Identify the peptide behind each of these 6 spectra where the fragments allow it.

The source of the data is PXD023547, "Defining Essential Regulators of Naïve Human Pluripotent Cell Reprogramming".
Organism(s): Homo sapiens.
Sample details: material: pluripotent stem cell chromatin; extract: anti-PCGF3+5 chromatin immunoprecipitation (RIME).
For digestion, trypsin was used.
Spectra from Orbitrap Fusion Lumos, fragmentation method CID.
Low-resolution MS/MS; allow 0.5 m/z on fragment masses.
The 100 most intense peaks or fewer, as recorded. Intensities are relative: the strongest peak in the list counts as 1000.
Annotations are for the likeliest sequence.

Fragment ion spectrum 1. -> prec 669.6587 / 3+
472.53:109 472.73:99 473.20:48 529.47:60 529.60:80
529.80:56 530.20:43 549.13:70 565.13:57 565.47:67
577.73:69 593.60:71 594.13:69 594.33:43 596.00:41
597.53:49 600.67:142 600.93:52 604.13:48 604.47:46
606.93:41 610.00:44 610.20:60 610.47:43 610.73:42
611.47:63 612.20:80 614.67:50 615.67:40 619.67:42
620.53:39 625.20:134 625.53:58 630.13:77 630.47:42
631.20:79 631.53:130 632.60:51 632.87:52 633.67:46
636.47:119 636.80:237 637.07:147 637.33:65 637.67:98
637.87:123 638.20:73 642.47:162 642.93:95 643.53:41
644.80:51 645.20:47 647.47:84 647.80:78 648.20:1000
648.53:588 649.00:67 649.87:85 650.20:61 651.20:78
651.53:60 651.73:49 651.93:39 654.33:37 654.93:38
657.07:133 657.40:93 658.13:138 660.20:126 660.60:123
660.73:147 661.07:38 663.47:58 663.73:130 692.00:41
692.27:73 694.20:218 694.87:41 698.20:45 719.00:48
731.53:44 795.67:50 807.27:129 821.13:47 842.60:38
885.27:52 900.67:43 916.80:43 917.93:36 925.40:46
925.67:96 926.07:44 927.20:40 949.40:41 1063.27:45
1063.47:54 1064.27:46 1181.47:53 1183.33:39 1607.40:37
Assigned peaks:
- 692.27: y4
- 949.40: y6 +QE
- 1063.47: y7 +N
- 600.67: y8 2+ +H
- 657.40: y9 2+ +L
- 694.20: b3 +(+304.21)-MEE
- 807.27: b4 +L
- 472.73: b5 2+ +H
- 529.60: b6 2+ +N
- 658.13: b8 2+ +QE
- 648.20: y9-H2O 2+
- 663.73: precursor-H2O 3+
- 1064.27: y7 isotope
Suggested sequence: (+304.21)-MEELHNQEM(+15.99)QK(+114.03)R
Est. probability: 0.90
Precursor mass error: +1.0 ppm | Share of listed intensity explained: 26% | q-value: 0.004 | Organism: Homo sapiens

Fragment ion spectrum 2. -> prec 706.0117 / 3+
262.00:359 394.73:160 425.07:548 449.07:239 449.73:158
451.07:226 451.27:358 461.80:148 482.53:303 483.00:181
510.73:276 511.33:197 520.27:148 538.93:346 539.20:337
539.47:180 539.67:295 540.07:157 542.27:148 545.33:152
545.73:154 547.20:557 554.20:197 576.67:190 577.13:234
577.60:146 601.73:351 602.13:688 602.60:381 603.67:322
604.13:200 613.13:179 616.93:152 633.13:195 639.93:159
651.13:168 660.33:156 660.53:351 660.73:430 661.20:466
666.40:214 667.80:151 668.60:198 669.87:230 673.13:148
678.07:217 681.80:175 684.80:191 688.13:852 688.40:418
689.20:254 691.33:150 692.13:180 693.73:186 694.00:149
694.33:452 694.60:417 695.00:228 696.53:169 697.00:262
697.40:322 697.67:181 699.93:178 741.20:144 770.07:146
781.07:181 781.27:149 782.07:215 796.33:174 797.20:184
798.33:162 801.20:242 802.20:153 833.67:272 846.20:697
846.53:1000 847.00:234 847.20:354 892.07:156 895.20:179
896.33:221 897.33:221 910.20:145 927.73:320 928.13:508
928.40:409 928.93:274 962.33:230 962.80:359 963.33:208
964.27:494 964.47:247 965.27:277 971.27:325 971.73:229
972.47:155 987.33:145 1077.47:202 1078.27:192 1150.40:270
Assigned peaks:
- 262.00: y2 +SR
- 425.07: y3 +Y
- 781.27: y5 +NK(+114.03)
- 910.20: y6 +E
- 520.27: y7 2+ +E
- 576.67: y8 2+ +I
- 796.33: y11 2+ +FEY
- 801.20: b4
- 964.27: b5 +Y
- 1077.47: b6 +I
- 539.20: b6 2+
- 846.53: b10 2+
- 928.13: b11 2+ +Y
- 971.27: b12 2+ +S
- 802.20: b4 isotope
Suggested sequence: (+304.21)-GYFEYIEENK(+114.03)YSR
Est. probability: 0.90
Precursor mass error: +0.5 ppm | Share of listed intensity explained: 19% | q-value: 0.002 | Organism: Homo sapiens

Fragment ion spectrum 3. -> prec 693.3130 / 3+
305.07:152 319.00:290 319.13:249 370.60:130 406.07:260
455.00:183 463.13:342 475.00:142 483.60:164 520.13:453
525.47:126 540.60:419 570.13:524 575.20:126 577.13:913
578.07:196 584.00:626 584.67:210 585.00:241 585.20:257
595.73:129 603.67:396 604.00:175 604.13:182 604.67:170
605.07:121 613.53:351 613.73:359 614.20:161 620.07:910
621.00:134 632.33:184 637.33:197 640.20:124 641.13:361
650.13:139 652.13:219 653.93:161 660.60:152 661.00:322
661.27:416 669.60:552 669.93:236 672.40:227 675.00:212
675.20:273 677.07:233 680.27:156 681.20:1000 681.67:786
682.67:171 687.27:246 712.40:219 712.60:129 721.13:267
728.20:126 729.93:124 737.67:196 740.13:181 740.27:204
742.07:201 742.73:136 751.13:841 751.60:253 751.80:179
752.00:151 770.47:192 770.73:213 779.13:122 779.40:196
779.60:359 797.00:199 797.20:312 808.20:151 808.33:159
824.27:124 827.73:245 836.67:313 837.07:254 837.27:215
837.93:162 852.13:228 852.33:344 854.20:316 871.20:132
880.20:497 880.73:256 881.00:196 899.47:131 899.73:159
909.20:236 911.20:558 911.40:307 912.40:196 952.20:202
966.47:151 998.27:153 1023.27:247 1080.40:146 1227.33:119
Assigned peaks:
- 319.00: y3 +GSR
- 406.07: y4 +S
- 463.13: y5 +G
- 520.13: y6 +G
- 577.13: y7 +G
- 740.27: y8 +Y
- 797.20: y9 +G
- 854.20: y10 +G
- 911.20: y11 +G
- 998.27: y12 +S
- 613.73: y16 2+
- 729.93: y18 2+ +S(-18.01)Y
- 620.07: b5
- 852.33: b7 +S(-18.01)Y
- 1023.27: b10 +GGG
- 1080.40: b11 +G
- 540.60: b11 2+
- 584.00: b12 2+ +S
- 641.13: b14 2+ +GG
- 669.60: b15 2+ +G
- 751.13: b16 2+ +Y
- 779.60: b17 2+ +G
- 808.33: b18 2+ +G
- 836.67: b19 2+ +G
- 880.20: b20 2+ +S
- 952.20: b22 2+ +GS
- 603.67: b13-H2O 2+
- 824.27: a7
- 578.07: y7 isotope
- 621.00: b5 isotope
Suggested sequence: (+304.21)-GGSGGS(-18.01)YGGGGSGGGYGGGSGSR
Est. probability: 0.70
Competing matches: (+304.21)-GGS(-18.01)GGSYGGGGSGGGYGGGSGSR 0.20
The doubt is over which residue is modified.
Organism: Homo sapiens

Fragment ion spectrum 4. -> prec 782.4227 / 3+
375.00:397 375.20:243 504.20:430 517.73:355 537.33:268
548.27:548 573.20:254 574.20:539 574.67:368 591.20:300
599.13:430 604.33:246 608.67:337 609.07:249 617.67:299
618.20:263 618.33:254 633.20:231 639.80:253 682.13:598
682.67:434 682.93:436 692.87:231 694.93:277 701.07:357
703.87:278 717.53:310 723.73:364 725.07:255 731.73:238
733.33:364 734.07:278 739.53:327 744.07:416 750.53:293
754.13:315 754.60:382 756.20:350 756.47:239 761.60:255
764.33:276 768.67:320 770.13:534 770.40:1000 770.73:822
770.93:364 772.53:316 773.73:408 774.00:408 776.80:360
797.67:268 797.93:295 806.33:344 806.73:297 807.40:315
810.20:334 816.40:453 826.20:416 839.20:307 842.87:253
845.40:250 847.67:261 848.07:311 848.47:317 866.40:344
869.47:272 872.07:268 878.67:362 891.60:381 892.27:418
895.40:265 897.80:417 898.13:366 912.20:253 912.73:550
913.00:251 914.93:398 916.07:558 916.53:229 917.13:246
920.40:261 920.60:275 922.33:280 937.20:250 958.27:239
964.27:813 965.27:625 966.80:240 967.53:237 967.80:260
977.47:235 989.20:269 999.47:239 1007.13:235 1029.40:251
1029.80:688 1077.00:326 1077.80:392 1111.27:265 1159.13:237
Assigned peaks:
- 375.00: y3 +SLR
- 504.20: y4 +E
- 633.20: y5 +E
- 734.07: y6 +T
- 964.27: y8 +ET
- 1111.27: y9 +F
- 770.13: y14 2+
- 920.40: b4
- 977.47: b5 +G
- 617.67: b8 2+ +GLS
- 806.33: b11 2+ +FET
- 1029.40: b15 2+
- 965.27: y8 isotope
Suggested sequence: (+304.21)-K(+114.03)LFIGGLSFETTEESLR
Est. probability: 0.90
Precursor mass error: -1.0 ppm | Share of listed intensity explained: 14% | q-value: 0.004 | Organism: Homo sapiens

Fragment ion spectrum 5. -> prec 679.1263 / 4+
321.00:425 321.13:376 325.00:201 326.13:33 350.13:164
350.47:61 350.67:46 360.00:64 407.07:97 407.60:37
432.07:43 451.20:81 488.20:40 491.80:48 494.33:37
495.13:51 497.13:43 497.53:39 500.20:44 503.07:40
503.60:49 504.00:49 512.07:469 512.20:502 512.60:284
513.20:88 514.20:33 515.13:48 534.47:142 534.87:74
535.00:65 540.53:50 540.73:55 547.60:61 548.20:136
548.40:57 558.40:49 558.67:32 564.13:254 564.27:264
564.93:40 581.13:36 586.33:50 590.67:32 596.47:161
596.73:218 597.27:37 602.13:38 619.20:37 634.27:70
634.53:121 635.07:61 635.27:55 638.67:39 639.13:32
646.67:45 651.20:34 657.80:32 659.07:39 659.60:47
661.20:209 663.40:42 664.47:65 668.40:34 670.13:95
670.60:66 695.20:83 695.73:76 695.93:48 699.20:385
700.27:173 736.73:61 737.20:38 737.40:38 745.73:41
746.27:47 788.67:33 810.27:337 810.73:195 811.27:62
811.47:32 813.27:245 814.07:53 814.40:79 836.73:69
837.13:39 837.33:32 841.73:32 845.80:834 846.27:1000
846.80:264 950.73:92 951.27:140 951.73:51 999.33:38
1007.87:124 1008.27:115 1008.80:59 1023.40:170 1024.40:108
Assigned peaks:
- 360.00: y3 +ANR
- 602.13: y4 +K(+114.03)
- 699.20: y5 +P
- 350.13: y5 2+
- 813.27: y6 +N
- 407.07: y6 2+
- 1023.40: y8 +PL
- 512.20: y8 2+
- 695.20: b10 2+
- 810.27: b12 2+ +TE
- 846.27: b13 2+ +A
- 951.27: b15 2+ +PL
- 1007.87: b16 2+ +N
- 700.27: y5 isotope
- 1024.40: y8 isotope
Suggested sequence: (+304.21)-VAPEEHPVLLTEAPLNPK(+114.03)ANR
Est. probability: 0.90
Precursor mass error: -0.4 ppm | Share of listed intensity explained: 31% | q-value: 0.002

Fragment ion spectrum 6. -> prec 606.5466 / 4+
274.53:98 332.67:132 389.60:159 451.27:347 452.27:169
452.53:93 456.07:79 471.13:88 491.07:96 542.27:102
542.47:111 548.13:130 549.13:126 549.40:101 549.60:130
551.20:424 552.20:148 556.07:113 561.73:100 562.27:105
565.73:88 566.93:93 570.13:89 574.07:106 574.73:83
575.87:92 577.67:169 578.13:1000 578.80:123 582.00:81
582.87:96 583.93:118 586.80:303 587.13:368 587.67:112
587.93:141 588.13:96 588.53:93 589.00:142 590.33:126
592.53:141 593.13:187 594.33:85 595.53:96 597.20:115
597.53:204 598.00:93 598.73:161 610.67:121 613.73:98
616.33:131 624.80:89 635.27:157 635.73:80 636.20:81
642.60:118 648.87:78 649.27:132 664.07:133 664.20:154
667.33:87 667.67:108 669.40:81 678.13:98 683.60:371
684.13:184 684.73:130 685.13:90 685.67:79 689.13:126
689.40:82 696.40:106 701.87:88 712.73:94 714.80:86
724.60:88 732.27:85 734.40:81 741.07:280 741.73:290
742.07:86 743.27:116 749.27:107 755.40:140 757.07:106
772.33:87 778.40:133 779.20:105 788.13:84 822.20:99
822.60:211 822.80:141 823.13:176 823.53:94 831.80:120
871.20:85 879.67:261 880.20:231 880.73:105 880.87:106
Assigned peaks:
- 574.07: y4
- 689.13: y5 +D
- 683.60: y11 2+
- 456.07: y11 3+
- 822.80: y13 2+ +YD
- 587.13: y14 3+ +N
- 551.20: b2 +(+304.21)-FV
- 778.40: b4 +IN
- 552.20: b2 isotope
Suggested sequence: (+304.21)-FVINYDYPNSSEDYVHR with an M+1 precursor
Est. probability: 0.90
Share of listed intensity explained: 13% | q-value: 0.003 | Organism: Homo sapiens